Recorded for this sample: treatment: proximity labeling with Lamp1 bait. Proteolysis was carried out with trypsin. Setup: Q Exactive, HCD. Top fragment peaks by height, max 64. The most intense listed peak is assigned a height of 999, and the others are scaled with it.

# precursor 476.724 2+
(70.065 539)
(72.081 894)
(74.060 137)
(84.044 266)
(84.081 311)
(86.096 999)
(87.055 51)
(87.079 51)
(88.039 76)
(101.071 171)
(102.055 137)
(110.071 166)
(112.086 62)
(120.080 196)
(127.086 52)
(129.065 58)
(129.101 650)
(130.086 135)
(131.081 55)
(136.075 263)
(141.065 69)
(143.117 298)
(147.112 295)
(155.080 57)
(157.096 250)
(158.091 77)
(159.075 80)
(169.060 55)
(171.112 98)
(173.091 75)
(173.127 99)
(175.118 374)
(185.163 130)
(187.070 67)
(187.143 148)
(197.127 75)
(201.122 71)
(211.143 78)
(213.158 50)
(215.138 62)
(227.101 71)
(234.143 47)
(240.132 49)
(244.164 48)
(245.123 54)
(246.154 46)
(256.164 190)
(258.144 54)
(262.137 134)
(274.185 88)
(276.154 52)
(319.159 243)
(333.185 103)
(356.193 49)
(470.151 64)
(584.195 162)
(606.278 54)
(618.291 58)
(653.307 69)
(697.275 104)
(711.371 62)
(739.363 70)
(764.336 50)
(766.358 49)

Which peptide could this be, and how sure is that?
GVVLGGC(+47.98)GDK
Estimated confidence: high
Also possible: none close

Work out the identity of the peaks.
72.081 Imm-V; 84.081 Imm-K-NH3; 86.096 Imm-L/I; 88.039 Imm-D; 129.101 a2; 130.086 y1-NH3; 143.117 internal-LG-CO; 147.112 y1; 157.096 b2; 171.112 internal-LG; 185.163 internal-VL-CO; 213.158 internal-VL; 256.164 b3; 262.137 y2; 319.159 y3; 470.151 y4; 584.195 y6; 697.275 y7

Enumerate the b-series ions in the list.
b2 and b3.

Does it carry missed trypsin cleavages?
Missed sites: 0.

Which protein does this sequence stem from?
4-aminobutyrate aminotransferase, mitochondrial (Abat, P61922), residues 461 to 470.